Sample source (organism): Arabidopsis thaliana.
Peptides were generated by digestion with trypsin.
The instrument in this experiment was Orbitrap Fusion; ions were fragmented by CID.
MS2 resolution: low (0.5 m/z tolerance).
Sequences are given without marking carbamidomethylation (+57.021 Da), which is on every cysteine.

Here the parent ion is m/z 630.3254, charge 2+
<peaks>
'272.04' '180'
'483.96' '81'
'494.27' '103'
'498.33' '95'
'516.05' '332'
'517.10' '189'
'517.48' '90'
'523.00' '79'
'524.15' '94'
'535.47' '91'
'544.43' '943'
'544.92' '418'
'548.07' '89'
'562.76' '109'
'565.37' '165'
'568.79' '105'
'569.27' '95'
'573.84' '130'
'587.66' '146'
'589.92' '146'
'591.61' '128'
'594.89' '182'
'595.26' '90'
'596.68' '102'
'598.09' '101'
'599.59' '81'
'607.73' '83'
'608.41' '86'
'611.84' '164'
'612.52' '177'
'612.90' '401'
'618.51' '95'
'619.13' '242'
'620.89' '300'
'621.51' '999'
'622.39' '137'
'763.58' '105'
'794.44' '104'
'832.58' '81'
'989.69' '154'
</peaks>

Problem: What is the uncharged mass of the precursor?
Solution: 1258.636 Da = 2 × (m/z − 1.00728).

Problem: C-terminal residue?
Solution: Arginine (R).

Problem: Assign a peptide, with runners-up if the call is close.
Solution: ATPDNNYLVPR - 90%

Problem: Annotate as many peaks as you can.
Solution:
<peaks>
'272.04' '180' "y2"
'483.96' '81' "unknown"
'494.27' '103' "unknown"
'498.33' '95' "unknown"
'516.05' '332' "unknown"
'517.10' '189' "unknown"
'517.48' '90' "unknown"
'523.00' '79' "unknown"
'524.15' '94' "unknown"
'535.47' '91' "unknown"
'544.43' '943' "y9++"
'544.92' '418' "unknown"
'548.07' '89' "unknown"
'562.76' '109' "unknown"
'565.37' '165' "unknown"
'568.79' '105' "unknown"
'569.27' '95' "unknown"
'573.84' '130' "unknown"
'587.66' '146' "unknown"
'589.92' '146' "unknown"
'591.61' '128' "unknown"
'594.89' '182' "y10++"
'595.26' '90' "unknown"
'596.68' '102' "unknown"
'598.09' '101' "unknown"
'599.59' '81' "unknown"
'607.73' '83' "unknown"
'608.41' '86' "unknown"
'611.84' '164' "unknown"
'612.52' '177' "unknown"
'612.90' '401' "unknown"
'618.51' '95' "unknown"
'619.13' '242' "unknown"
'620.89' '300' "unknown"
'621.51' '999' "precursor-H2O++"
'622.39' '137' "unknown"
'763.58' '105' "unknown"
'794.44' '104' "unknown"
'832.58' '81' "unknown"
'989.69' '154' "unknown"
</peaks>

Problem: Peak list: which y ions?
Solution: y2, y9 and y10.

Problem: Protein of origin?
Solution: Protein SOSEKI 5 (SOK5, Q9FJF5), residues 8 to 18 (shared; other genes: 2).

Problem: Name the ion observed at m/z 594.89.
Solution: m/z 594.89 is y10++: the last 10 residues (TPDNNYLVPR), charge 2+.

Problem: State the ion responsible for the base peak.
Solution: Ion precursor-H2O++ is the peak at m/z 621.51: the whole peptide after loss of water.